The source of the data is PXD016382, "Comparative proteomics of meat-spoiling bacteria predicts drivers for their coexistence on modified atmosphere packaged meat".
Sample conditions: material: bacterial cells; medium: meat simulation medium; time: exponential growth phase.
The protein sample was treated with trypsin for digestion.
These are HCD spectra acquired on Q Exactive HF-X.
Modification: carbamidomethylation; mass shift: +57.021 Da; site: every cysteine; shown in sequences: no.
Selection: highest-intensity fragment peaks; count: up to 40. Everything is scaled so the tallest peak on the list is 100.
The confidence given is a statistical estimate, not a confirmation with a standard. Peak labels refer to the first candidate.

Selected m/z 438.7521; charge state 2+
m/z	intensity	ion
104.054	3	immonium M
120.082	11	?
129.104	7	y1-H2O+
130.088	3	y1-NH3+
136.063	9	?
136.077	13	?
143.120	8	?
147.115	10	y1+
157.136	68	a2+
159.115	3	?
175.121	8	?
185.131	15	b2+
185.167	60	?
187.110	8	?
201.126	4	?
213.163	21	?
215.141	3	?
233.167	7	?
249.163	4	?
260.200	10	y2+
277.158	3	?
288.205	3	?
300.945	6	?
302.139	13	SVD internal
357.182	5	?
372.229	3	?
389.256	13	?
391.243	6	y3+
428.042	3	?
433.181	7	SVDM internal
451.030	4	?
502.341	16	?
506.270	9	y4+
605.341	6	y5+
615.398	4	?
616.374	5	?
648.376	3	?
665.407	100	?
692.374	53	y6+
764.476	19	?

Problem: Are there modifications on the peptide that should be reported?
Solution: No, nothing to report.

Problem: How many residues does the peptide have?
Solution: Length: 8 residues.

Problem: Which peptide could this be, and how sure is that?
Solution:
  ALSVDMLK	very strong, 99%

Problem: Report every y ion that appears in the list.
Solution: y1, y2, y3, y4, y5 and y6.